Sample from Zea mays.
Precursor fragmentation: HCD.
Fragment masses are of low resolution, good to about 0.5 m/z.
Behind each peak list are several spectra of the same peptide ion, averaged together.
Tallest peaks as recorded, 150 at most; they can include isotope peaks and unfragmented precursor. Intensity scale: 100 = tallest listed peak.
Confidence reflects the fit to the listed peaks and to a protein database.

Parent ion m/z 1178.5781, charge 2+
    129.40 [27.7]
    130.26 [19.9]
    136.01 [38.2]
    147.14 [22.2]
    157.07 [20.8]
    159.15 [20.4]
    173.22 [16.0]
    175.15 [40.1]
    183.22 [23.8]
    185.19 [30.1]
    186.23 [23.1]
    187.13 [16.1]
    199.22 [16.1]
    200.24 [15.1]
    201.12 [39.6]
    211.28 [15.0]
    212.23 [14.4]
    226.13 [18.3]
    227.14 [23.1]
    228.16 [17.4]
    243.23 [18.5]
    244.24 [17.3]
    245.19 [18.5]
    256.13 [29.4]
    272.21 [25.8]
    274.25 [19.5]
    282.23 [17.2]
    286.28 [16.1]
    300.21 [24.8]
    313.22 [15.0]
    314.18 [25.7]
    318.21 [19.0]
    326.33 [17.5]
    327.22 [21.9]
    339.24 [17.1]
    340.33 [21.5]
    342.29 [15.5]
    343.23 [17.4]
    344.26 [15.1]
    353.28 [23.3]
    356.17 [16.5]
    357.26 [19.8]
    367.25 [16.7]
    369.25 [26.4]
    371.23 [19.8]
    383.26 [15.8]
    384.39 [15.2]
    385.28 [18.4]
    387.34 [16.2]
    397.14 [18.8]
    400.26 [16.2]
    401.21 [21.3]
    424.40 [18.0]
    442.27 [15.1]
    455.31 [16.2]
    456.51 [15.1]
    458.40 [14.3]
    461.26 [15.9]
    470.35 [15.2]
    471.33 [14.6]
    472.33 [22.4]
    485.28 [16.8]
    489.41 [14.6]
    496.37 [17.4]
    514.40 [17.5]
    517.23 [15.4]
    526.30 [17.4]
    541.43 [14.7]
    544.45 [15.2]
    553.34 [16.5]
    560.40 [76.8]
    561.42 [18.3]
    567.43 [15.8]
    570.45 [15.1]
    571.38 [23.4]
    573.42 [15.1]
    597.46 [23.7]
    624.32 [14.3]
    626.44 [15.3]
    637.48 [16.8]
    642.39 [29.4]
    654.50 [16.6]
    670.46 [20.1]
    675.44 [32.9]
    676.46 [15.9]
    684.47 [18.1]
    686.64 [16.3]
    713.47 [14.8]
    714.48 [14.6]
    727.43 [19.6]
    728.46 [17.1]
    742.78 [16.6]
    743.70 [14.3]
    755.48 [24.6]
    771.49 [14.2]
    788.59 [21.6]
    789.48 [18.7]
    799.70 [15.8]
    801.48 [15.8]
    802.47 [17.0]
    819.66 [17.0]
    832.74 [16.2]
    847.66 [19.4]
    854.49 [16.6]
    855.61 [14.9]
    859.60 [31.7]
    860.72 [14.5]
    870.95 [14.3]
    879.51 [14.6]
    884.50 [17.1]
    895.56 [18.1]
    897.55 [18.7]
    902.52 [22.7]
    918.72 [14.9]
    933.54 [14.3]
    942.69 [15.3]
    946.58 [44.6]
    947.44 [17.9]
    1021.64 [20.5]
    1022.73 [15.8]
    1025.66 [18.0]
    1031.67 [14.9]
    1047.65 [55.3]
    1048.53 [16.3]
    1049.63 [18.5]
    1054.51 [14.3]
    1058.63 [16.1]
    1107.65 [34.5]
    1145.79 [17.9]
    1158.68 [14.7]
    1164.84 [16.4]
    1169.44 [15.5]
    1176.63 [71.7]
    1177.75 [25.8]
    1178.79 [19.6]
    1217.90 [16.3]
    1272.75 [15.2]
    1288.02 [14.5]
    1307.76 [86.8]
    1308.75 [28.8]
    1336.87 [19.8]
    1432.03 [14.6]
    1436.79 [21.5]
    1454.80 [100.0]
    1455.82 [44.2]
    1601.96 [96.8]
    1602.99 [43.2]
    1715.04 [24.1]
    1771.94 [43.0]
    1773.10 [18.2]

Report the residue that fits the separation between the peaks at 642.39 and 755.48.
It works out to 113.09, which fits leucine or isoleucine (L/I) (residue mass 113.08).

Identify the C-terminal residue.
Arginine [R].

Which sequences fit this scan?
ALAEAEGLFFMETSALDATNVR
ID confidence: almost certain

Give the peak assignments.
ion	m/z
y1	175.15
y2	274.25
y4	489.41
y5	560.40
y6	675.44
y7	788.59
y8	859.60
y9	946.58
y10	1047.65
y12	1307.76
y12++	654.50
y13	1454.80
y14	1601.96
y14++	801.48
y15	1715.04
y16	1771.94
b2	185.19
b4	385.28
b7	642.39
b8	755.48
b9	902.52
b10	1049.63
y4-NH3	472.33
y7-NH3	771.49
y11-H2O	1158.68
y13-H2O	1436.79
b4-H2O	367.25
b6-H2O	567.43
b7-H2O	624.32
b9-H2O	884.50
b10-H2O	1031.67
a4	357.26
a8	727.43
a10	1021.64
y5 13C	561.42
y6 13C	676.46
y8 13C	860.72
y9 13C	947.44
y10 13C	1048.53
y12 13C	1308.75
y13 13C	1455.82
y14 13C	1602.99
y16 13C	1773.10